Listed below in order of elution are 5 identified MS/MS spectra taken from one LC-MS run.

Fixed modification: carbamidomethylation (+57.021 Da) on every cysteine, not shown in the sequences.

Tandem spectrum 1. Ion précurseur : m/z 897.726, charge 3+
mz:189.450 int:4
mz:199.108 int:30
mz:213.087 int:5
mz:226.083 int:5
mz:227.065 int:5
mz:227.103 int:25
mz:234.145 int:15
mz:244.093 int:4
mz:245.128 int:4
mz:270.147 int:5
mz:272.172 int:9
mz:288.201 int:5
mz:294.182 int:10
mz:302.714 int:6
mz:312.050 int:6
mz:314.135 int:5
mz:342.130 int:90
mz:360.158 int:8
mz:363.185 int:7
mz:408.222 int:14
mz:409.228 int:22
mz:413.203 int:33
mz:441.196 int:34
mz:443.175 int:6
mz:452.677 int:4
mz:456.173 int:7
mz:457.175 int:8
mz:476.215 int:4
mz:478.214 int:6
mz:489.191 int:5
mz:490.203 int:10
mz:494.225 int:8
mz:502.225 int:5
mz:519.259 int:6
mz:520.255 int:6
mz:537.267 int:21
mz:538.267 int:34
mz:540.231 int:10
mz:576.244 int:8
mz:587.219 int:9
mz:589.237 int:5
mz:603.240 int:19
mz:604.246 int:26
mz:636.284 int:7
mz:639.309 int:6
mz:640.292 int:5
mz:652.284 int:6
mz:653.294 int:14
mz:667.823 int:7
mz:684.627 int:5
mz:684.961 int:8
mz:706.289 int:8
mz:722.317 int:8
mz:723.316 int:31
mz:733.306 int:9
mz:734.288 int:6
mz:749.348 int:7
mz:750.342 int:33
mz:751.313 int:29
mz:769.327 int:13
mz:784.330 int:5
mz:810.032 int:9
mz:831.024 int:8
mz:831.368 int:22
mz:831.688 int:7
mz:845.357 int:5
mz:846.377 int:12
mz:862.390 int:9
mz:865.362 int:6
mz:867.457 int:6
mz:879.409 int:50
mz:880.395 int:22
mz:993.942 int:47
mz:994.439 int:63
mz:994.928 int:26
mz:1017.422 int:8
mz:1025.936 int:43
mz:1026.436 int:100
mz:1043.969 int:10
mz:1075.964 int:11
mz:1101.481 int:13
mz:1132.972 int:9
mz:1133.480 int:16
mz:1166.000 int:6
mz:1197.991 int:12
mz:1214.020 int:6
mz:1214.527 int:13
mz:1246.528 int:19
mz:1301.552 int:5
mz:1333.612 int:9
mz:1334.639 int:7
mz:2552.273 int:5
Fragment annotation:
234.145	y2
363.185	y3
478.214	y4
751.313	y7
1334.639	y13
667.823	y13++
1026.436	y19++
1075.964	y20++
1133.480	y21++
1197.991	y22++
1246.528	y23++
199.108	b2
540.231	b5
639.309	b6
589.237	y5-H2O
733.306	y7-H2O
734.288	y7-NH3
1017.422	y19-H2O++
1043.969	y20-CH4SO++
1101.481	y21-CH4SO++
1166.000	y22-CH4SO++
1214.527	y23-CH4SO++
865.362	b8-H2O
244.093	int(DAG)
342.130	int(PED)
441.196	int(PEDV)
443.175	int(TPED)
Peptide: PTPEDVPM[+15.9949]DENDAGRVAEGSQ[+0.9840]DESK via the M+1 peak 90%
Bond coverage: 10 of 24
Taxon: Caenorhabditis elegans

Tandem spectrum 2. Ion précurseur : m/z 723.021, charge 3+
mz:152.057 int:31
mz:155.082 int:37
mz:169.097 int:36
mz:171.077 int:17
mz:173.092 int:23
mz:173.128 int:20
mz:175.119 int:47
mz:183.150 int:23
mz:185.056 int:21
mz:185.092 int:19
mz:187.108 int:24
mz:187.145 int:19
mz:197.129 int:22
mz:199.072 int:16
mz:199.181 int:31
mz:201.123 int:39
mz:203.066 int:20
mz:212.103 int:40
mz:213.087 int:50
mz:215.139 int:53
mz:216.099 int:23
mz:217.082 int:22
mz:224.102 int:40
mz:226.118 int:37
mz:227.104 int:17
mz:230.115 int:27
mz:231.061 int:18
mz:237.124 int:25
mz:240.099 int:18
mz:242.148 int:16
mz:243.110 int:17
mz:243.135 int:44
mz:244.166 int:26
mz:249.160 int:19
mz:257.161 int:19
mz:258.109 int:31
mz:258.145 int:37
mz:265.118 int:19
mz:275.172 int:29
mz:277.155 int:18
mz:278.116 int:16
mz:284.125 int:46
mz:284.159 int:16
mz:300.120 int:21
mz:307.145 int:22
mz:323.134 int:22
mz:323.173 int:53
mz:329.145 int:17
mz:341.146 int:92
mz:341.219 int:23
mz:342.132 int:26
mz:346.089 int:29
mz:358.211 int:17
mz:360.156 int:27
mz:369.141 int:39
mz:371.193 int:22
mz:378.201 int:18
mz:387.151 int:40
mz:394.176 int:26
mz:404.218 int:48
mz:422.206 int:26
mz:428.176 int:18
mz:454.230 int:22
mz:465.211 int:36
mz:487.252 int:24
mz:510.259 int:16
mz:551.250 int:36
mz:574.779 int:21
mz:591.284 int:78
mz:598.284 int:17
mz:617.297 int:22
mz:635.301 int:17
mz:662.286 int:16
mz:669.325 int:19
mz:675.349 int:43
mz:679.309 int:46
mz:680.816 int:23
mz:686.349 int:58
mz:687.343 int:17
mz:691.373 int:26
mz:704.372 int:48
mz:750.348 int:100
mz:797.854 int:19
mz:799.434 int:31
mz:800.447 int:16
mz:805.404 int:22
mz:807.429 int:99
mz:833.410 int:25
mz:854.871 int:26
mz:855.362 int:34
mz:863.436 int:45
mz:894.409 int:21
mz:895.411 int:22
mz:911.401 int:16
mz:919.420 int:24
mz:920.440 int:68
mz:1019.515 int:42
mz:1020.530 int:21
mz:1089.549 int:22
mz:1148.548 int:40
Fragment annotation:
275.172	y2
422.206	y3
551.250	y4
679.309	y5
750.348	y6
863.436	y7
243.135	b2
371.193	b3
635.301	b5
805.404	b7
257.161	y2-H2O
258.145	y2-NH3
358.211	y3-CH4SO
487.252	y4-CH4SO
662.286	y5-NH3
686.349	y6-CH4SO
799.434	y7-CH4SO
454.230	b4-H2O
617.297	b5-H2O
215.139	a2
Peptide: IEQTYLGPADSQLAQEM[+15.9949]QK via the M+1 peak 90%
Bond coverage: 10 of 18

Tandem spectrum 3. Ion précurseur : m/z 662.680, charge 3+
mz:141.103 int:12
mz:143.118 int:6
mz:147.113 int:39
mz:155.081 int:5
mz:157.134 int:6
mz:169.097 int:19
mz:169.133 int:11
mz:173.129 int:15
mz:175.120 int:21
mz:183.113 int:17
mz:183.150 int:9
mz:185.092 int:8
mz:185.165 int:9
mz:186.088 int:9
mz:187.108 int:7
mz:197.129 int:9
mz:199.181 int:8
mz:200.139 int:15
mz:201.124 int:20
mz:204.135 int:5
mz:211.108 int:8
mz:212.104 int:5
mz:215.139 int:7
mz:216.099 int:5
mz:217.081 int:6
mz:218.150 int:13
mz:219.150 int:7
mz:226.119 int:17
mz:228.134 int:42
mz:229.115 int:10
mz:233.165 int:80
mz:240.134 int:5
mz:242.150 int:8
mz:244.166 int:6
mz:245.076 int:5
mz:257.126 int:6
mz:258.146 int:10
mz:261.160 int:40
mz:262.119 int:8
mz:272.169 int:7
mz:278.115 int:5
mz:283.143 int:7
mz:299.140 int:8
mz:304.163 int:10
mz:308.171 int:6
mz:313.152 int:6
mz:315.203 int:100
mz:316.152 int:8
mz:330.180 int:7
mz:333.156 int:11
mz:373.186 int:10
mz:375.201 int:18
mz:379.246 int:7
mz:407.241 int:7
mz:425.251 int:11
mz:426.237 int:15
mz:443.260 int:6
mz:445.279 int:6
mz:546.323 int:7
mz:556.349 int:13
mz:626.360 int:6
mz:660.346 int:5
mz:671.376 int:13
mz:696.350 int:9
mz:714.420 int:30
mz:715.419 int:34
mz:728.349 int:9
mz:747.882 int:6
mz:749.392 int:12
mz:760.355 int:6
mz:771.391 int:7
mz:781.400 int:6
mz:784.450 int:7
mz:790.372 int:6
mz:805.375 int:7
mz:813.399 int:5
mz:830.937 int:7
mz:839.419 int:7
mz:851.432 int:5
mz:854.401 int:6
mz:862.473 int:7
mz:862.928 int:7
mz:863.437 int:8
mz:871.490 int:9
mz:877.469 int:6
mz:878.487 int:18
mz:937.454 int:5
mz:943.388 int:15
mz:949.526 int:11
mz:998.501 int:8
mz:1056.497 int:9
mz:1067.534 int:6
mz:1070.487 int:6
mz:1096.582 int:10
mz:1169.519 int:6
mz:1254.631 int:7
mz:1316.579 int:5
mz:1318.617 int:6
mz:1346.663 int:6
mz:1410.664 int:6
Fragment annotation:
147.113	y1
218.150	y2
315.203	y3
443.260	y4
556.349	y5
671.376	y6
784.450	y7
871.490	y8
1318.617	y12
728.349	y13++
813.399	y15++
862.928	y16++
261.160	b2
200.139	y2-H2O
201.124	y2-NH3
425.251	y4-H2O
426.237	y4-NH3
1096.582	y10-H2O
1254.631	y12-CH4SO
696.350	y13-CH4SO++
781.400	y15-CH4SO++
830.937	y16-CH4SO++
233.165	a2
304.163	int(FVG)
308.171	int(GLH)
316.152	int(SLD)
407.241	int(VGLH)
863.437	y16++ iso1
Peptide: IFVGLHGM[+15.9949]NESLDIQPAK via the M+1 peak 95%
Bond coverage: 12 of 17
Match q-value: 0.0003
Taxon: Caenorhabditis elegans

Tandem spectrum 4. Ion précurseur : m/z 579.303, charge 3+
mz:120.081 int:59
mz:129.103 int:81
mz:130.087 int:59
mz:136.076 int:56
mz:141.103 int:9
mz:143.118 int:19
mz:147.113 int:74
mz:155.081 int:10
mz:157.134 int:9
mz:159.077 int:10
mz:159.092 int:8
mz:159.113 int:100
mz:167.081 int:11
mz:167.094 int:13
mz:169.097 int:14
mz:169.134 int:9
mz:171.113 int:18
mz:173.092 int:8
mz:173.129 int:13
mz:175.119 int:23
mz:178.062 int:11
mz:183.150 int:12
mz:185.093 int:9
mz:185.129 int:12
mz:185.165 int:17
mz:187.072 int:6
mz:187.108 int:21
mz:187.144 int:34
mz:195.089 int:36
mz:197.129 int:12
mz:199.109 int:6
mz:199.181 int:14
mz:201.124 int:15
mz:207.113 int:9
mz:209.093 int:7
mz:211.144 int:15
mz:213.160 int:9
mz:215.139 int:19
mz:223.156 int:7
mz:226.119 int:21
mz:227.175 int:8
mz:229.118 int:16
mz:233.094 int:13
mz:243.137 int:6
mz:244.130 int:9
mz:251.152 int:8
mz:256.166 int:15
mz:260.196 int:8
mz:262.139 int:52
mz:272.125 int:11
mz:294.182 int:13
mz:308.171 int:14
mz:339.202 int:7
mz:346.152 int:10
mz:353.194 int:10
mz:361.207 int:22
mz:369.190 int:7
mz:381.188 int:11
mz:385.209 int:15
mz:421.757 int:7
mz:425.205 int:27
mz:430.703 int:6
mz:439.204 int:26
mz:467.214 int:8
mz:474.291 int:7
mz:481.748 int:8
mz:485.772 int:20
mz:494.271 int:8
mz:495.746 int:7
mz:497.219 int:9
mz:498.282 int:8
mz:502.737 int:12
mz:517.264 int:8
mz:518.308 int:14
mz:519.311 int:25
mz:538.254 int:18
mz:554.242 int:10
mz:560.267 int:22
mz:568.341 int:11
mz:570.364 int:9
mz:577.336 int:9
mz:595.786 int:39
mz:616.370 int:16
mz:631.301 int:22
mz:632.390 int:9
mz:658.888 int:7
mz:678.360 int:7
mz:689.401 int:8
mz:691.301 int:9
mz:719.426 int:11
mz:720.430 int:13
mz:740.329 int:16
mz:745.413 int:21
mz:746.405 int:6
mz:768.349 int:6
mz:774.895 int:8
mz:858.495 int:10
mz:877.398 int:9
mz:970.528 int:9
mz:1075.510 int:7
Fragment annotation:
147.113	y1
262.139	y2
361.207	y3
474.291	y4
616.370	y6
745.413	y7
858.495	y8
498.282	y9++
774.895	y14++
187.108	b2
244.130	b3
381.188	b4
494.271	b5
877.398	b8
439.204	b8++
495.746	b9++
560.267	b10++
595.786	b11++
631.301	b12++
129.103	y1-H2O
130.087	y1-NH3
169.097	b2-H2O
226.119	b3-H2O
159.113	a2
353.194	a4
256.166	int(AAI)
272.125	int(EAA)
308.171	int(GHI)
385.209	int(LEAA)
497.219	int(HIMD)
Peptide: SVGHIMDHLEAAIVDK via the M+1 peak 99%
Bond coverage: 13 of 15
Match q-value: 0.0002
Taxon: Caenorhabditis elegans

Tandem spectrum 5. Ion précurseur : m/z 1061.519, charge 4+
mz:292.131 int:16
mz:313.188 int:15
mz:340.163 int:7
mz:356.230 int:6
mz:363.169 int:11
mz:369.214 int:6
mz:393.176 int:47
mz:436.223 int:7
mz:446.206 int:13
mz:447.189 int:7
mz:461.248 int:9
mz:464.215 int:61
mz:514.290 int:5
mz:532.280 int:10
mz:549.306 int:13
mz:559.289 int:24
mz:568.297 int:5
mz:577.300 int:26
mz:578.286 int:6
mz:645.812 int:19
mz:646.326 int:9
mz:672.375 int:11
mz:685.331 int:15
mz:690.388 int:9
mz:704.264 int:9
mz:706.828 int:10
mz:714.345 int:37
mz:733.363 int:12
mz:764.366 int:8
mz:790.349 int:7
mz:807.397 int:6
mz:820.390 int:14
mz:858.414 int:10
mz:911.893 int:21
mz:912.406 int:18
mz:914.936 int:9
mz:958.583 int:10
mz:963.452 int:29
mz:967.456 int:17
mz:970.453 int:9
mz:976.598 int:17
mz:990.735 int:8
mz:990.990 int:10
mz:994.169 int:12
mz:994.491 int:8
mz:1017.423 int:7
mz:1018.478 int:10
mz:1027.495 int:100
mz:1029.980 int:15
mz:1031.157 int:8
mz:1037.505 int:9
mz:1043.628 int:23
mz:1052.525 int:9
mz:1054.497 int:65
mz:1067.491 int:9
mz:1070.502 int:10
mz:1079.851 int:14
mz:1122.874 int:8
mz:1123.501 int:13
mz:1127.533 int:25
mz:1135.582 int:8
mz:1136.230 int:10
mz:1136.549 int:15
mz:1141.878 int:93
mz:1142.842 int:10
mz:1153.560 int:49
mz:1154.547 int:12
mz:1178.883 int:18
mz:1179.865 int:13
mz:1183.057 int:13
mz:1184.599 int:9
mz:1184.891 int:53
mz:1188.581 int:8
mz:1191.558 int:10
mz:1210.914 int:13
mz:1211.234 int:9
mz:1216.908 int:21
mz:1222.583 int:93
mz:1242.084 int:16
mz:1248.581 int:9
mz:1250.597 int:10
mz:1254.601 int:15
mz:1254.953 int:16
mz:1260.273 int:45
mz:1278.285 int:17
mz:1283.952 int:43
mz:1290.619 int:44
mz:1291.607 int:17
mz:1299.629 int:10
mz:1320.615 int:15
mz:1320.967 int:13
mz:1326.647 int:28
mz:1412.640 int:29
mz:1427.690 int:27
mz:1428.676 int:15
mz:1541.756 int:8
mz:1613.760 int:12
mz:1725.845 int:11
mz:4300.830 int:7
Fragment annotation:
461.248	y4
532.280	y5
646.326	y7
733.363	y8
820.390	y9
967.456	y10
1054.497	y11
1153.560	y12
1290.619	y13
645.812	y13++
1427.690	y14
714.345	y14++
1613.760	y16
807.397	y16++
914.936	y18++
1027.495	y20++
685.331	y20+++
1127.533	y22++
1191.558	y23++
1242.084	y24++
1079.851	y30+++
1122.874	y31+++
1141.878	y32+++
1184.891	y33+++
1222.583	y34+++
1260.273	y35+++
1283.952	y36+++
1326.647	y37+++
393.176	b3
464.215	b4
577.300	b5
690.388	b6
1136.549	y12-NH3
970.453	y19-NH3++
1018.478	y20-H2O++
1183.057	y23-NH3++
446.206	b4-H2O
447.189	b4-NH3
559.289	b5-H2O
672.375	b6-H2O
549.306	a5
292.131	int(YQ)
313.188	int(QAL)
340.163	int(PQN)
363.169	int(YQA)
Peptide: TYQALLEGEEERLNLTQEAPQNTSVHHVSFSSGGASAQR via the M+1 peak 95%
Bond coverage: 24 of 38
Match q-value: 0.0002
Taxon: Caenorhabditis elegans

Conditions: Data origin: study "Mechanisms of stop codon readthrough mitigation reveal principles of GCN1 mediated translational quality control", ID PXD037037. Organisms in this study: Caenorhabditis elegans and Homo sapiens. Protease used: trypsin. MS instrument: Q Exactive HF | fragmentation: HCD.